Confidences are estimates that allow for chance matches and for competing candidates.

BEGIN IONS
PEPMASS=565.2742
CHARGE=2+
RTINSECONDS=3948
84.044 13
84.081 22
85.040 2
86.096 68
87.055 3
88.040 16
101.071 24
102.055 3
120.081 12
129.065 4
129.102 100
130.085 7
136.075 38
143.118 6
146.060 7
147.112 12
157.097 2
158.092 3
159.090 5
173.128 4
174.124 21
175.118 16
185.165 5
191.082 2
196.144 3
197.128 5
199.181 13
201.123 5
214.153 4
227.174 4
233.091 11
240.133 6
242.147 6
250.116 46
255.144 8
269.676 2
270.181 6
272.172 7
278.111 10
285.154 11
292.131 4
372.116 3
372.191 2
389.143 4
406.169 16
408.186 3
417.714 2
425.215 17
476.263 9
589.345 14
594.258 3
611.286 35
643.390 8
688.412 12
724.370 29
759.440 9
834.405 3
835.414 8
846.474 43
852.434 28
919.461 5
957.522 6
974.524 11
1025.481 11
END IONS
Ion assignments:
- y1 +R, 175.118
- y3 +SY, 425.215
- y4 +W, 611.286
- y5 +I, 724.370
- y6 +Q, 852.434
- b2 +NY, 278.111
- b3 +Q, 406.169
- y1-NH3, 158.092
- y3-NH3, 408.186
- y4-NH3, 594.258
- y6-H2O, 834.405
- y6-NH3, 835.414
- y6-H2O 2+, 417.714
- b3-NH3, 389.143
- a1, 87.055
- a2, 250.116
- internal-QI-CO, 214.153
- internal-QI, 242.147
- immonium Q-NH3, 84.044
- immonium L/I, 86.096
- immonium Q, 101.071
- immonium Y, 136.075
- immonium W, 159.090
Putative peptide: NYQIWSYR (prob. 99%)
Modifications: none
Precursor error: -1.2 ppm
Protein: Protein farnesyltransferase/geranylgeranyltransferase type-1 subunit alpha (RAM2, P29703)
Residues: 107-114

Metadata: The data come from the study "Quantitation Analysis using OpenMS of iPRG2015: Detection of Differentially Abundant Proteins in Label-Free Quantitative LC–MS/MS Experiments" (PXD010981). Taxonomy: Saccharomyces cerevisiae. Benchmark study testing how statistical analysis affects the detection of differentially abundant proteins in label-free LC-MS/MS. Four samples with a constant yeast tryptic digest background were spiked with six proteins at different known amounts, and each sample was analysed in three acquisitions. This project holds the OpenMS analysis exported to mzTab. The peptides result from digestion with trypsin. The measurements used Q Exactive as the mass spectrometer and HCD for fragmentation.